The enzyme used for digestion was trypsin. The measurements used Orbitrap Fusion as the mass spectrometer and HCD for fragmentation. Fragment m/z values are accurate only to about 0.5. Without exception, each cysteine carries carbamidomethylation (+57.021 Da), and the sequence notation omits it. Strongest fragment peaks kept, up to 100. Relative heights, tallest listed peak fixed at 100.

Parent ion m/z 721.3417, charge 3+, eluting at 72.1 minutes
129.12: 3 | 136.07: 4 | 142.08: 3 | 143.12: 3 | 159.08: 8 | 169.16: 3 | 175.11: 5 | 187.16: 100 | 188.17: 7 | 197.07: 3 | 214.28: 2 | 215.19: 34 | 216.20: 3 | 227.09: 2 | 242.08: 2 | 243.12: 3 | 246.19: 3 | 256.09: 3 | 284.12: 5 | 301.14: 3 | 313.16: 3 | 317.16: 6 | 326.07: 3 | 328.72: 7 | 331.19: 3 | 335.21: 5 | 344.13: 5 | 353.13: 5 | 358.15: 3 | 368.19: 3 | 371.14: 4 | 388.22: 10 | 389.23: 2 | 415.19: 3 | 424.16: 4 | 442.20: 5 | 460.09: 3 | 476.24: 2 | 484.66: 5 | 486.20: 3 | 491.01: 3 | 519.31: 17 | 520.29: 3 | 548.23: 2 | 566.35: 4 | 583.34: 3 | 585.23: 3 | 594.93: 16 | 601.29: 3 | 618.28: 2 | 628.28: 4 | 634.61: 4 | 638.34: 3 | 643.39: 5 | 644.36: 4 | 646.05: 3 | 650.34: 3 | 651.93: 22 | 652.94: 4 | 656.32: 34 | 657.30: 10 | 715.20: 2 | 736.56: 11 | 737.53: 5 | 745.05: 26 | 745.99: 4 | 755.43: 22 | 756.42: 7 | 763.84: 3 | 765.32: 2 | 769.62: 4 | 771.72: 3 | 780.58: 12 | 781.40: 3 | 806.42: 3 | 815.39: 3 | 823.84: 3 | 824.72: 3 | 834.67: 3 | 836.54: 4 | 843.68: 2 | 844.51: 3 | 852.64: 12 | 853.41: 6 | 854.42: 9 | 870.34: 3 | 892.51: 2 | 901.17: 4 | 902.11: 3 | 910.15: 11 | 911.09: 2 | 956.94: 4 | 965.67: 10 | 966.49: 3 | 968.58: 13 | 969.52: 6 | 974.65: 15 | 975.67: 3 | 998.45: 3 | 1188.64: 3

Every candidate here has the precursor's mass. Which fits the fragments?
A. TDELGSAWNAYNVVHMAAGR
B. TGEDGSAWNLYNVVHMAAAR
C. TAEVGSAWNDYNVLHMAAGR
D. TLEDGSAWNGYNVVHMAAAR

Selected: D, TLEDGSAWNGYNVVHMAAAR. b and y ions matched: 12 for A, 15 for B, 9 for C and 24 for D.

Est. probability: 99%
Peak labels:
136.07: immonium Y
159.08: immonium W
175.11: y1
187.16: a2
215.19: b2
246.19: y2
317.16: y3
344.13: b3
388.22: y4
389.23: y4 13C
519.31: y5
520.29: y5 13C
566.35: y10++
594.93: y11++
638.34: y6-H2O
651.93: y12++
656.32: y6
657.30: y6 13C
736.56: y13-NH3++
745.05: y13++ or b14-H2O++
755.43: y7
756.42: y7 13C
780.58: y14++
852.64: y16++
854.42: y8
910.15: y17++
965.67: y18-H2O++
968.58: y9
969.52: y9 13C
974.65: y18++
1188.64: y11